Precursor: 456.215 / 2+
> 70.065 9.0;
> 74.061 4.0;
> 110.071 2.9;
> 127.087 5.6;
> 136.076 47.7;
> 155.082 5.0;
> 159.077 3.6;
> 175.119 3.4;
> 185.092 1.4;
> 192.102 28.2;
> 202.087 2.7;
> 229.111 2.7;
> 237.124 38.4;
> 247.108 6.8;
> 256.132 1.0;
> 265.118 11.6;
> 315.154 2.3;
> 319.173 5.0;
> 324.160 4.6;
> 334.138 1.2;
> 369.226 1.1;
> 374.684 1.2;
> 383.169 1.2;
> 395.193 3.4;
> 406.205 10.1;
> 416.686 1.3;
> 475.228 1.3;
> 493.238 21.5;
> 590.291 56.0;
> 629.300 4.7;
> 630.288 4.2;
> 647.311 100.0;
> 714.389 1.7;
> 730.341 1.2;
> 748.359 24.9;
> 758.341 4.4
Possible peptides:
1. YTGPSSSGR, probability 99%
Calculated mass: 910.4145 Da | Matched intensity: 88% | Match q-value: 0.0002 | From protein: Cytoplasmic protein NCK2 (NCK2, O43639) | Observed mass: 910.415 Da | Order not fixed by the main ion series: S7-G8
Fragment matches: P immonium = 70.065 | T immonium = 74.061 | internal GP-28 = 127.087 | Y immonium = 136.076 | internal GP = 155.082 | internal TG = 159.077 | y1 = 175.119 | internal PS = 185.092 | a2 = 237.124 | b2-18 = 247.108 | internal TGP = 256.132 | b2 = 265.118 | y7-18^2+ = 315.154 | y3 = 319.173 | y7^2+ = 324.160 | y8^2+ = 374.684 | y4 = 406.205 | y5-18 = 475.228 | y5 = 493.238 | y6 = 590.291 | y7-18 = 629.300 | y7-17 = 630.288 | y7 = 647.311 | y8 = 748.359

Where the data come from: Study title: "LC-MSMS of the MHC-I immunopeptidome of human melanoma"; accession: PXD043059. The sample was taken from Homo sapiens. Sample conditions: extract: MHC class I immunoprecipitated peptides. The samples were not digested with a protease. MS/MS acquired on orbitrap.